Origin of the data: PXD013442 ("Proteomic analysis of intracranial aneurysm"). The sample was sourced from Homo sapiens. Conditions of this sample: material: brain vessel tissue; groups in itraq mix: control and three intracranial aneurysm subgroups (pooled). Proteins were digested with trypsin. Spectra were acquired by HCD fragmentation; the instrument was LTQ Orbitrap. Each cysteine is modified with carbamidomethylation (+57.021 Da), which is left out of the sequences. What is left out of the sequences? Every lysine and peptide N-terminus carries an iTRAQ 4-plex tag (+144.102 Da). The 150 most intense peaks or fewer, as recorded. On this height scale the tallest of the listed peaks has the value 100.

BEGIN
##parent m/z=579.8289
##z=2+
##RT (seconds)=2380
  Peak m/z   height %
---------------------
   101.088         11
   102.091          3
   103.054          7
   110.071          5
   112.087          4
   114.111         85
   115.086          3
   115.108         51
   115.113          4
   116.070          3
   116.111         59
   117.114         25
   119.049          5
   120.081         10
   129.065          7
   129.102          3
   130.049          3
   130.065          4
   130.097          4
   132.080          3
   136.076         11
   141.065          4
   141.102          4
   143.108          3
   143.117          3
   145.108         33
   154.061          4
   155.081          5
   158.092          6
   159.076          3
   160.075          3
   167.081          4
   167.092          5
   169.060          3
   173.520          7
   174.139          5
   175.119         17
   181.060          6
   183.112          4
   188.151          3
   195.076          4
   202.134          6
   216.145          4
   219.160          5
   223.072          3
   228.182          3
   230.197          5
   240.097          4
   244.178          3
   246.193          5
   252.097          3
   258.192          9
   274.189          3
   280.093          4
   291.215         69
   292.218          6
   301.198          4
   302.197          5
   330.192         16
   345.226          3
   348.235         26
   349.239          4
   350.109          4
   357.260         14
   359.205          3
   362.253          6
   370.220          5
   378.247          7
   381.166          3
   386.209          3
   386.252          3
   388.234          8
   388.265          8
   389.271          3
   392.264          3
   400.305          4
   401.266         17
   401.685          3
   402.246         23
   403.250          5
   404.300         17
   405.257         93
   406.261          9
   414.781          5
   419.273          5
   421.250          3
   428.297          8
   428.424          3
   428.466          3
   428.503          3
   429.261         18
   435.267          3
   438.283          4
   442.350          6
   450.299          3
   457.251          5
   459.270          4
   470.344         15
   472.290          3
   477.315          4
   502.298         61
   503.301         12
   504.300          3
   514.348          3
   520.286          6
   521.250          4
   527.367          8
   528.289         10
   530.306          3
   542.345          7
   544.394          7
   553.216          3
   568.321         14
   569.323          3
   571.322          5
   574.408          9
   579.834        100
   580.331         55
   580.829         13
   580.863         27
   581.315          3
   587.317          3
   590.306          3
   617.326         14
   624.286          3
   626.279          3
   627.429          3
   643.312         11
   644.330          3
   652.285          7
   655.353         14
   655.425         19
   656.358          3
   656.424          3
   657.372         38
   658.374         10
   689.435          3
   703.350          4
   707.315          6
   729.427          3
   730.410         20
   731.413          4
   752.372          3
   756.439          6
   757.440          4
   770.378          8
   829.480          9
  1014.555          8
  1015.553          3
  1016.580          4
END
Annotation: 112.09 = imm. R-NH3, 114.11 = reporter, 115.11 = reporter, 115.11 = reporter, 116.11 = reporter, 117.11 = reporter, 145.11 = whole tag, 158.09 = y(1)-NH3, 174.14 = a(1), 175.12 = y(1), 202.13 = b(1), 302.20 = a(2), 330.19 = b(2), 386.21 = y(3)-NH3, 401.27 = a(3), 429.26 = b(3), 502.30 = y(4), 503.30 = y(4) 13C, 504.30 = y(4) 13C2, 514.35 = a(4), 542.35 = b(4), 571.32 = p-NH3(2+), 579.83 = p(2+), 580.33 = p(2+) 13C, 580.83 = p(2+) 13C2, 617.33 = y(5), 657.37 = b(5), 658.37 = b(5) 13C, 730.41 = y(6), 731.41 = y(6) 13C, 756.44 = b(6), 757.44 = b(6) 13C, 829.48 = y(7)
Proposed sequence: GQVLDVVER [almost certain, 99%]
Modified residues: only the fixed ones | Theoretical neutral mass: 1157.6526 Da | Taxon: Homo sapiens | Residues whose order the peaks leave open: V7-E8